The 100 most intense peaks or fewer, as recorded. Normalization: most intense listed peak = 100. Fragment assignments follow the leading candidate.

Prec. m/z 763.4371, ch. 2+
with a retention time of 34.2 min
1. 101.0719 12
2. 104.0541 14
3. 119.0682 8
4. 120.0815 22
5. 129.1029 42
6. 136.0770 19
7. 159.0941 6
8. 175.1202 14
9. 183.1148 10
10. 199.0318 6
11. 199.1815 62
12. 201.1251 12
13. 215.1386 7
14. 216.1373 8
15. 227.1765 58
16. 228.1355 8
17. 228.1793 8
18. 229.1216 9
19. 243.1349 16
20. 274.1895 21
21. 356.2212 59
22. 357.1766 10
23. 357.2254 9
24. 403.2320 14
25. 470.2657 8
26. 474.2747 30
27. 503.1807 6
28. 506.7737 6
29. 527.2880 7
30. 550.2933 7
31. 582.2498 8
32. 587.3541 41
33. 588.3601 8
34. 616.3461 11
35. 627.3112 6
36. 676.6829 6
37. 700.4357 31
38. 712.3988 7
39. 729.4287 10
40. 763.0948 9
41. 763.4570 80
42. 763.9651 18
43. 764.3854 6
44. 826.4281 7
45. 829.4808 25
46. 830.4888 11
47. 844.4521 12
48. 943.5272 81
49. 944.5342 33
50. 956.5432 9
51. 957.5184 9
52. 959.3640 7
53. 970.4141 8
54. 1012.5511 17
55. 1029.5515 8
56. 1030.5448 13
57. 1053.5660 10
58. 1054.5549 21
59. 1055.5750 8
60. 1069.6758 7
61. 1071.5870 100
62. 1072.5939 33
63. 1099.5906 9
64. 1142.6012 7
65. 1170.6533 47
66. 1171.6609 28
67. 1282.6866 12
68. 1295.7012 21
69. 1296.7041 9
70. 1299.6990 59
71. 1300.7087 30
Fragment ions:
y1 +R 175.1202
y2 +V 274.1895
y3 +E 403.2320
y4 +A 474.2747
y5 +L 587.3541
y6 +I 700.4357
y7 +E 829.4808
y8 +N 943.5272
y9 +Q 1071.5870
y10 +V 1170.6533
y11 +E 1299.6990
b2 +IL 227.1765
b3 +E 356.2212
b7 826.4281
y9-H2O 1053.5660
y9-NH3 1054.5549
y9-H2O 2+ 527.2880
a2 199.1815
internal-EV-CO 201.1251
internal-LE-CO 215.1386
internal-VQ 228.1355
internal-EV 229.1216
internal-LE 243.1349
internal-EVQ 357.1766
internal-LEVQ 470.2657
immonium Q 101.0719
b2 isotope 228.1793
b3 isotope 357.2254
y5 isotope 588.3601
y7 isotope 830.4888
y8 isotope 944.5342
y9 isotope 1072.5939
y10 isotope 1171.6609
y11 isotope 1300.7087
Peptide call: ILEVQNEILAEVR
ID confidence: 99%
Lower-ranked matches: none
Mods: none; Chemical formula: C67H116N18O22; Calculated monoisotopic mass: 1524.8512 Da; Intensity explained: 66%; Bonds covered: 11 of 12; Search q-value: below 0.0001; From protein: Uncharacterized protein (C3Y92_03530, A0A4P6HGW8); Precursor neutral mass: 1524.860 Da; Stretches of unproven order: none
Probably co-isolated: AGMNEYLSKPVSPADLEAALGR/3 at m/z 763.73, with y6 616.3461, y7 729.4287, y8 844.4521, y10 1012.5511, y13 1295.7012

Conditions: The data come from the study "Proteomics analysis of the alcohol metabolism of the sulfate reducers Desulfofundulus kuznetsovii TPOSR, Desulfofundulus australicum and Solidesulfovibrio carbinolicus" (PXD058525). The protease here was trypsin. Mass spectrometer: Orbitrap Exploris 480. Fragmentation method: HCD.